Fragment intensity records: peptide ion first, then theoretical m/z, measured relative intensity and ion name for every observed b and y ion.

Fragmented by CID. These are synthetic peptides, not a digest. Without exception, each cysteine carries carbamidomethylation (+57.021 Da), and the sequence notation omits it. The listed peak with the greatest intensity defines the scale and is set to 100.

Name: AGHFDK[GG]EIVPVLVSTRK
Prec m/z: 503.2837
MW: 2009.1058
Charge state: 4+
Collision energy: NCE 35
450.29 100% (y8 2+)
556.28 85% (b9 2+)
494.97 52% (y12 3+)
491.29 23% (y4)
654.34 20% (b11 2+)
620.88 18% (y11 2+)
528.22 16% (b5)
590.36 16% (y5)
622.01 16% (b16 3+)
385.68 11% (b6 2+)
703.45 9% (y6)
710.88 8% (b12 2+)
533.31 7% (y13 3+)
295.68 6% (y5 2+)
413.19 6% (b4)
647.03 5% (y16 3+)
404.26 4% (y3)
436.56 4% (b11 3+)
604.81 4% (b10 2+)
628.02 4% (y15 3+)
899.57 4% (y8)
197.46 3% (y5 3+)
266.12 3% (b3)
352.23 3% (y6 2+)
582.34 3% (y14 3+)
300.53 2% (y8 3+)
401.76 2% (y7 2+)
414.26 2% (y11 3+)
770.36 2% (b6)
802.51 2% (y7)
246.15 1% (y4 2+)
333.55 1% (y9 3+)
371.24 1% (y10 3+)
403.54 1% (b10 3+)
760.42 1% (b13 2+)
$$$$

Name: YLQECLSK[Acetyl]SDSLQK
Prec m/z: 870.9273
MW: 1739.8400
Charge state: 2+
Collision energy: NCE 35
934.48 100% (y8)
677.35 92% (y6)
1207.60 47% (y10)
732.85 46% (y12 2+)
1336.64 42% (y11)
847.45 39% (y7)
1047.57 39% (y9)
1064.51 30% (b8)
807.37 26% (b6)
590.31 22% (y5)
475.29 19% (y4)
1266.57 16% (b10)
1594.74 16% (b13)
789.40 11% (y13 2+)
534.26 10% (b4)
1151.54 10% (b9)
694.29 9% (b5)
894.40 8% (b7)
1466.68 8% (b12)
405.21 7% (b3)
1464.70 7% (y12)
388.26 6% (y3)
1353.60 6% (b11)
275.17 3% (y2)
277.15 3% (b2)
604.30 2% (y10 2+)
733.85 2% (b12 2+)
1577.78 2% (y13)
668.82 1% (y11 2+)
$$$$

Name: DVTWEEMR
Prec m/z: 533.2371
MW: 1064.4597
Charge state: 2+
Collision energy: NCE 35
851.37 100% (y6)
426.19 75% (y6 2+)
475.72 72% (y7 2+)
564.24 45% (y4)
750.32 45% (y5)
215.10 22% (b2)
316.15 18% (b3)
435.20 17% (y3)
502.23 16% (b4)
306.16 10% (y2)
175.12 9% (y1)
631.27 9% (b5)
891.36 8% (b7)
760.31 6% (b6)
375.67 5% (y5 2+)
$$$$

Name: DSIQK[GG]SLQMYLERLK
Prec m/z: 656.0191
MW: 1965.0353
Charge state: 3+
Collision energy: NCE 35
761.92 100% (y11 2+)
825.95 61% (y12 2+)
545.34 55% (y4)
640.86 38% (y10 2+)
882.50 20% (y13 2+)
821.49 15% (y6)
540.80 12% (y8 2+)
597.34 12% (y9 2+)
952.53 11% (y7)
416.30 9% (y3)
476.77 9% (y7 2+)
853.93 8% (b13 2+)
910.47 8% (b14 2+)
411.25 6% (y6 2+)
686.35 6% (b5)
444.21 5% (b4)
573.28 5% (b9 2+)
711.36 5% (b11 2+)
273.17 3% (y4 2+)
316.15 3% (b3)
329.72 3% (y5 2+)
443.74 3% (b7 2+)
507.76 3% (b8 2+)
658.42 3% (y5)
886.46 3% (b7)
1014.52 3% (b8)
203.07 2% (b2)
260.20 2% (y2)
773.38 2% (b6)
775.88 2% (b12 2+)
1080.59 2% (y8)
1145.56 2% (b9)
$$$$

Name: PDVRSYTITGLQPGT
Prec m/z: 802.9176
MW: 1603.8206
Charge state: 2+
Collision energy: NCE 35
1331.70 100% (b12)
666.35 28% (b12 2+)
1203.64 24% (b11)
274.14 22% (y3)
932.48 22% (b8)
743.39 16% (b14 2+)
1033.53 11% (b9)
673.35 10% (y7)
402.20 5% (y4)
545.78 5% (b10 2+)
718.35 5% (b6)
1090.55 5% (b10)
602.32 4% (b11 2+)
714.88 4% (b13 2+)
786.44 3% (y8)
819.40 3% (b7)
468.26 2% (b4)
572.30 2% (y6)
555.29 1% (b5)
696.88 1% (y13 2+)
887.48 1% (y9)
$$$$

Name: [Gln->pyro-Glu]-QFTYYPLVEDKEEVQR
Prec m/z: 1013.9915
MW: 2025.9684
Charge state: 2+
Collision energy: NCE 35
1341.70 100% (y11)
671.35 48% (y11 2+)
1032.50 34% (y8)
788.43 30% (y6)
752.89 27% (y12 2+)
523.22 21% (b4)
903.45 20% (y7)
1131.56 20% (y9)
686.28 16% (b5)
360.16 9% (b3)
531.29 8% (y4)
660.33 7% (y5)
884.94 7% (y14 2+)
1504.76 7% (y12)
834.42 6% (y13 2+)
1244.65 6% (y10)
402.25 4% (y3)
566.29 4% (y9 2+)
783.33 4% (b6)
896.42 3% (b7)
995.49 3% (b8)
622.83 2% (y10 2+)
1496.69 2% (b12)
1625.74 2% (b13)
684.33 1% (b11 2+)
862.91 1% (b14 2+)
958.48 1% (y15 2+)
$$$$

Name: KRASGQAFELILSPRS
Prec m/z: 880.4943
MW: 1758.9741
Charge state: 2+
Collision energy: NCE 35
827.97 100% (b15 2+)
785.49 47% (y7)
816.45 40% (y15 2+)
975.50 38% (b9)
1475.79 28% (y14)
1314.75 19% (b12)
1061.60 14% (y9)
1201.67 14% (b11)
1404.75 14% (y13)
446.24 12% (y4)
559.32 12% (y5)
672.40 12% (y6)
1132.64 12% (y10)
1401.78 10% (b13)
359.20 9% (y3)
1088.58 9% (b10)
1317.72 9% (y12)
544.80 7% (b10 2+)
601.34 7% (b11 2+)
699.39 7% (b7)
846.46 7% (b8)
914.53 7% (y8)
628.35 5% (b6)
285.20 3% (b2)
500.29 3% (b5)
701.40 3% (b13 2+)
749.92 3% (b14 2+)
1260.69 3% (y11)
356.24 2% (b3)
$$$$

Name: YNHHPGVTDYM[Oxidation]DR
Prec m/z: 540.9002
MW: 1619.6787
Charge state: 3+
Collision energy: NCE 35
535.23 100% (y9 2+)
816.32 92% (y6)
600.24 79% (y4)
672.29 75% (y11 2+)
552.23 66% (b4)
715.27 66% (y5)
403.19 49% (b7 2+)
511.23 31% (b9 2+)
453.71 29% (b8 2+)
353.66 26% (b6 2+)
408.66 22% (y6 2+)
729.31 21% (y12 2+)
805.37 21% (b7)
603.76 19% (y10 2+)
723.79 19% (b12 2+)
1069.46 19% (y9)
437.18 17% (y3)
278.11 16% (b2)
915.39 16% (y7)
415.17 15% (b3)
486.71 15% (y8 2+)
972.41 12% (y8)
175.12 10% (y1)
706.31 8% (b6)
276.62 7% (b4 2+)
458.20 6% (y7 2+)
592.76 6% (b10 2+)
666.28 6% (b11 2+)
290.15 5% (y2)
300.63 5% (y4 2+)
358.14 3% (y5 2+)
906.42 2% (b8)
219.09 1% (y3 2+)
325.15 1% (b5 2+)
1021.45 1% (b9)
$$$$

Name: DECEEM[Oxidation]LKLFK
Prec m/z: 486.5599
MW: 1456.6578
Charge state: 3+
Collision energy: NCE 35
607.30 100% (y9 2+)
527.29 21% (y8 2+)
245.08 10% (b2)
405.11 7% (b3)
462.76 5% (y7 2+)
398.24 2% (y6 2+)
407.27 2% (y3)
$$$$